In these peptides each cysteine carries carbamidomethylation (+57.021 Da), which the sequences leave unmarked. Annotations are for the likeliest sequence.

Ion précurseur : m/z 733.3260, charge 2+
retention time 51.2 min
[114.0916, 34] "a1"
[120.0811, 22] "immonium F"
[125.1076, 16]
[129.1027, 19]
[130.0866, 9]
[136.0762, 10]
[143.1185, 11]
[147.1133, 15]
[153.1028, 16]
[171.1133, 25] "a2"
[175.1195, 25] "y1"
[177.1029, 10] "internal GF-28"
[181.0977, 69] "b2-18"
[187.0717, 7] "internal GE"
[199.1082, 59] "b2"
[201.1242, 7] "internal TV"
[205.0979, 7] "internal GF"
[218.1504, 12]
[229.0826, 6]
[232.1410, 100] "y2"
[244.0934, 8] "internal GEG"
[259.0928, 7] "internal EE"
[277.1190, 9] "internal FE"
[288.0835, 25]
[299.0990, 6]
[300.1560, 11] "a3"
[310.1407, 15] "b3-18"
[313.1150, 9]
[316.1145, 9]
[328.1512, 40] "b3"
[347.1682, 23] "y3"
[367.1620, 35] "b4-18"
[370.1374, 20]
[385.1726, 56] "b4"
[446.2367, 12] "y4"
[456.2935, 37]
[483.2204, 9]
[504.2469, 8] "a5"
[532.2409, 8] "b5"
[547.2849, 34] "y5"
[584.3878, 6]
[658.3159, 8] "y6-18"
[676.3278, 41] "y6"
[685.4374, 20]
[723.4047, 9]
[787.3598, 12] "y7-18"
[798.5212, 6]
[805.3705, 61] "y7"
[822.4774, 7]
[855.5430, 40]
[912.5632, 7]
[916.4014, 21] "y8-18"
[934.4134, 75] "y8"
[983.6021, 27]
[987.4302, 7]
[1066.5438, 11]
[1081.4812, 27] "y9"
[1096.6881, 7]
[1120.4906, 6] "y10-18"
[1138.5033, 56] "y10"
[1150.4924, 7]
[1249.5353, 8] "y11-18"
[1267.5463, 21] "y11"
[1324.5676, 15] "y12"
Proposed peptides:
1. [Acetyl]-VGEGFEEETVDGR, 99%
Modified residues: acetylation on the N-terminus
Chemical formula: C61H92N16O26
Theoretical neutral mass: 1464.6369 Da
Intensity explained: 72%
Bond coverage: 12 of 12
From protein: Cellular retinoic acid-binding protein 1 (CRABP1, P29762)
Neutral mass: 1464.637 Da

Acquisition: The sample originates from Homo sapiens. Digestion: trypsin. These are HCD spectra.